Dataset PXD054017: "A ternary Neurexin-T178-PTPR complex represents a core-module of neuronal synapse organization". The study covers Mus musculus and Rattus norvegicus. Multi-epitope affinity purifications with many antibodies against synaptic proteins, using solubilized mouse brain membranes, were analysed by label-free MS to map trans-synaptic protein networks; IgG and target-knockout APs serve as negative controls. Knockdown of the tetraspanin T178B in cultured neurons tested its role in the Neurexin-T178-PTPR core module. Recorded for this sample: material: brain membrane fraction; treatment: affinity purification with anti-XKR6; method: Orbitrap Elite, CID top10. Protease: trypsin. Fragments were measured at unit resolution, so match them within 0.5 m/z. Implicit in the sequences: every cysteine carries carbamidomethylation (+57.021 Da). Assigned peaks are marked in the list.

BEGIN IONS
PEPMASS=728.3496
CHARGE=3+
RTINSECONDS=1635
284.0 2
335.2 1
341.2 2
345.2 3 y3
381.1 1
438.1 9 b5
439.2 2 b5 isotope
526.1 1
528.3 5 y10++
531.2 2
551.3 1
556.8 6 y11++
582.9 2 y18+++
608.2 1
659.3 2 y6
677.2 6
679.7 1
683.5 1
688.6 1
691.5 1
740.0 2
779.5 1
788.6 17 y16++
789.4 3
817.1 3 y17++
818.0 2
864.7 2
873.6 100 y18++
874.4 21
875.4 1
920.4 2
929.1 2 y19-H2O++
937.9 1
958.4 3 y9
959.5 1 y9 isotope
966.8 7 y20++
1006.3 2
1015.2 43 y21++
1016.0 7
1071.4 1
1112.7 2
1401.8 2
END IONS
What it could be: {"GPPGEP(ox)GPP(ox)GPVGPP(ox)GEKGEP(ox)GR": 0.70}
Measured neutral mass: 2182.027 Da